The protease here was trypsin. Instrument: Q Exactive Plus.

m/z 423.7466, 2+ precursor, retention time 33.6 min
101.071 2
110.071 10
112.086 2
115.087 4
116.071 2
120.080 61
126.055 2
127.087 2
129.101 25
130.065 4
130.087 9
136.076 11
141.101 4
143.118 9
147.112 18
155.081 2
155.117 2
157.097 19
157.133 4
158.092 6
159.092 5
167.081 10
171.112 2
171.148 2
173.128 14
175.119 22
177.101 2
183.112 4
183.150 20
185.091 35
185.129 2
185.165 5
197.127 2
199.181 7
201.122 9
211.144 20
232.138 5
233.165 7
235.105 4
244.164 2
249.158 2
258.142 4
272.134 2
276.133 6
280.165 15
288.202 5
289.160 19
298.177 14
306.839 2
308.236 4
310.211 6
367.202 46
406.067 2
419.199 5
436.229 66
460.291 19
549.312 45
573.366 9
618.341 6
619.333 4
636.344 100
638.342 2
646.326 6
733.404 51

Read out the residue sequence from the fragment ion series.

Precursor (2+) at m/z 423.7466: neutral mass 845.479 Da.

y fragments, read from the C-terminus, starting with one water and one proton (19.018):
y1 175.119: +156.101 = R
y2 232.138: +57.019 = G
y3 289.160: +57.022 = G
y4 436.229: +147.069 = F
y5 549.312: +113.083 = L/I
y6 636.344: +87.032 = S
y7 733.404: +97.060 = P
What remains between the final y ion and the whole peptide (MH+)? 113.08 = L/I

b series | from N-terminus | start H+ (1.007):
b2 211.144: +210.137 = a gap that could be L/I + P
b3 298.177: +87.033 = S

We match the spectrum to IPSIFGGR, calculated mass 845.476 Da. Note that the steps do not separate L from I.

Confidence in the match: 99%
Assigned peaks: 112.086 is R-NH3 immonium | 120.080 is F immonium | 157.097 is internal PS-CO | 158.092 is y1-NH3 | 167.081 is internal PS-H2O | 173.128 is internal SI-CO | 175.119 is y1 | 183.112 is internal SI-H2O | 183.150 is a2 | 185.091 is internal PS | 201.122 is internal SI | 211.144 is b2 | 232.138 is y2 | 272.134 is y3-NH3 | 280.165 is b3-H2O | 289.160 is y3 | 298.177 is b3 | 367.202 is y7++ | 419.199 is y4-NH3 | 436.229 is y4 | 549.312 is y5 | 618.341 is y6-H2O | 636.344 is y6 | 733.404 is y7